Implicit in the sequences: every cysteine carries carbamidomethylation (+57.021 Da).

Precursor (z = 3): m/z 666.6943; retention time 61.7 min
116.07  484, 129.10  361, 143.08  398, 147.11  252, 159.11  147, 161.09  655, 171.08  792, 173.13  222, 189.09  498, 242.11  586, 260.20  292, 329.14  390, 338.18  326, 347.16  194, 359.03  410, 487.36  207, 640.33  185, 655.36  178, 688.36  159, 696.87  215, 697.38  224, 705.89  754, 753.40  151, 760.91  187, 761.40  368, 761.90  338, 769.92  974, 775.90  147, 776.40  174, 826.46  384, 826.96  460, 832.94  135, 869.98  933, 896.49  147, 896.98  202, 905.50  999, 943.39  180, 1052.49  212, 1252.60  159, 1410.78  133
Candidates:
- STASIQTNERPNPDKVLK (99%)
PTMs: none | Chemical formula: C84H144N26O30 | Monoisotopic mass: 1997.0542 Da | Intensity explained: 72% | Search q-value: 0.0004 | Taxon: Saccharomyces cerevisiae | Precursor neutral mass: 1997.061 Da | Residues the ladder does not order: S1-T2, N8-D14, K15-V16
What each peak is:
mz,ion
129.10,y1-H2O
147.11,y1
161.09,a2
171.08,b2-H2O
189.09,b2
242.11,b3-H2O
260.20,y2
329.14,b4-H2O
347.16,b4
487.36,y4
655.36,y11++
697.38,y12-NH3++
705.89,y12++
760.91,y13-H2O++
761.40,y13-NH3++
769.92,y13++
826.46,y14++
826.96,y14++ M+1
869.98,y15++
896.49,y16-H2O++
896.98,y16-NH3++
905.50,y16++
1410.78,y12

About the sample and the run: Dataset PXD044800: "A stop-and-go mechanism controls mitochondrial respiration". Sample species: Saccharomyces cerevisiae. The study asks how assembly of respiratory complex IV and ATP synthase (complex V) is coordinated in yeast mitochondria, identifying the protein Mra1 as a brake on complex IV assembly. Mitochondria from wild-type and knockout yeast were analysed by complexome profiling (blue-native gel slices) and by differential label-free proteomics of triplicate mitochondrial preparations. Experimental condition: material: mitochondria. The protein sample was treated with trypsin for digestion. Mass spectrometer: Orbitrap Exploris 480.